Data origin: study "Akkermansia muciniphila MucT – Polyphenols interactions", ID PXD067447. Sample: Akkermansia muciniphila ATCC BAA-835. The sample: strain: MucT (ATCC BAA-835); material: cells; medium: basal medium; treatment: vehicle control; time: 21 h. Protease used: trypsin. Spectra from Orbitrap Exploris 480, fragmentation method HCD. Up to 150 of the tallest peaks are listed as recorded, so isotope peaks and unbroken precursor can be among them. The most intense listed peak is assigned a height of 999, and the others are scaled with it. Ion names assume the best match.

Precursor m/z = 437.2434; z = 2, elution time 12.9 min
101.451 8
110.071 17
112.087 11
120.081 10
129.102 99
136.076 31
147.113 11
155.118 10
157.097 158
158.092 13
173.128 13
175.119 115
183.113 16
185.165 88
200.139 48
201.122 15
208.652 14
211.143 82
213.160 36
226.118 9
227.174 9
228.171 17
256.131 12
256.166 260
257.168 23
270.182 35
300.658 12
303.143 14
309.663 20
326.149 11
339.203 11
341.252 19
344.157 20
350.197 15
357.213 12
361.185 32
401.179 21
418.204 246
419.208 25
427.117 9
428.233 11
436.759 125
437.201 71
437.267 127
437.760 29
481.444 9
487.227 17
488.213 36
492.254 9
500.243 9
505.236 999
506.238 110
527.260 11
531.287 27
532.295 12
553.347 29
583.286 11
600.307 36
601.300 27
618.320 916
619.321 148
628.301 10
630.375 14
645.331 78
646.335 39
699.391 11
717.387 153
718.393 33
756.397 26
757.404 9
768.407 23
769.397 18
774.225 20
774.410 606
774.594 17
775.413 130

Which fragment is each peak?
y5 505.236; y6 618.320; y8 774.410; b3 256.166; y4 418.204; b2 157.097; y7 717.387; y6 13C 619.321; y8 13C 775.413; y1 175.119; y5 13C 506.238; a2 129.102; int VL-28 185.165; y5-17 488.213; y6-18 600.307; int VL 213.160; int GVL 270.182; y7 13C 718.393; y3 361.185; y8-18 756.397; y4 13C 419.208; b3 13C 257.168; y4-17 401.179; y6^2+ 309.663; y3-17 344.157; a3 228.171; y5-18 487.227; int LS-18 183.113; int LS 201.122; y7-18^2+ 350.197; y1-17 158.092; int LS-28 173.128; y6-18^2+ 300.658; int GVLS 357.213; immonium R-17 112.087; precursor-18^2+ 428.233; y8-18 13C 757.404

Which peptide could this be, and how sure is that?
VGVLSGGER
Match confidence: high